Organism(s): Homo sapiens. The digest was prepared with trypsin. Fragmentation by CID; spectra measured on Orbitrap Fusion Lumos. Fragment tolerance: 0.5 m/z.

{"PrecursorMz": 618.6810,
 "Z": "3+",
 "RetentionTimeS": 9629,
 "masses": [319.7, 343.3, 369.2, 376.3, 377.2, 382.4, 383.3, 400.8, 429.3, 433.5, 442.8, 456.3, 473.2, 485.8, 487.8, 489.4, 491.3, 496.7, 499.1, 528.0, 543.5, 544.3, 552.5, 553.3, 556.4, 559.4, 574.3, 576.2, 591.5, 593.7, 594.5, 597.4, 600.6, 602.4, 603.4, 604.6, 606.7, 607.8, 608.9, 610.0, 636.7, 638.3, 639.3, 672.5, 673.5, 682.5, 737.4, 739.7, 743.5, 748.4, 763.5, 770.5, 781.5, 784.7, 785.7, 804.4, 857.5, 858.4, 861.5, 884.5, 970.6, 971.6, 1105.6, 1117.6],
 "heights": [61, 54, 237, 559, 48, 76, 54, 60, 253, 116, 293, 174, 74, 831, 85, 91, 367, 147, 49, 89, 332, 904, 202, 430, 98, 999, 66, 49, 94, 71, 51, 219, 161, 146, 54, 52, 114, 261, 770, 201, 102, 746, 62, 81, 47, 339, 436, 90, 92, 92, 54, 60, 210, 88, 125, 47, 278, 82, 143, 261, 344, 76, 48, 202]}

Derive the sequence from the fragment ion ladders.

Precursor record: m/z 618.6810 | charge 3+ | neutral mass 1853.021 Da.

With water plus a proton (19.018) as the starting point, the y ladder from the C-terminus reads:
y1 376.3: +357.3 = K(+229.16)
y2 491.3: +115.0 = D
y3 638.3: +147.0 = a mass that would fit F, or M(+15.99)
y4 737.4: +99.1 = V
y5 884.5: +147.1 = F
Subtract the last y ion from the whole peptide (MH+): 969.5 = an open gap

b fragments, read from the N-terminus, starting with one proton (1.007):
b ion 672.5: +671.5 = an open gap
b ion 743.5: +71.0 = A
b ion 857.5: +114.0 = a mass that would fit N, or G + G
b ion 970.6: +113.1 = L/I
b ion 1117.6: +147.0 = F

Together the steps give <gap 671.5>A<gap 114.0>LFV<gap 147.0>DK(tmt), with each open stretch written as its mass. L is written for L/I.

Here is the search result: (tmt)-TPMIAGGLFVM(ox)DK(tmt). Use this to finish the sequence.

Gap 671.5 -> (tmt)-TPMI (671.388)
Gap 114.0 -> GG (114.043)
Gap 147.0 -> M(ox) (147.035)
Total: 1853.020 Da calculated, 1853.021 Da from the precursor.

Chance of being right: 99%
Ions assigned: {"y3^2+": 319.7, "y4^2+": 369.2, "y1": 376.3, "y1 iso1": 377.2, "b6^2+": 400.8, "b7^2+": 429.3, "y5^2+": 442.8, "y2-18": 473.2, "b8^2+": 485.8, "y2": 491.3, "y7^2+": 528.0, "y8^2+": 556.4, "b9^2+ or b3": 559.4, "b10^2+": 608.9, "y3": 638.3, "b4": 672.5, "b11^2+": 682.5, "y4": 737.4, "b5": 743.5, "b7": 857.5, "b7 iso1": 858.4, "y5": 884.5, "b8": 970.6, "b8 iso1": 971.6, "b9": 1117.6}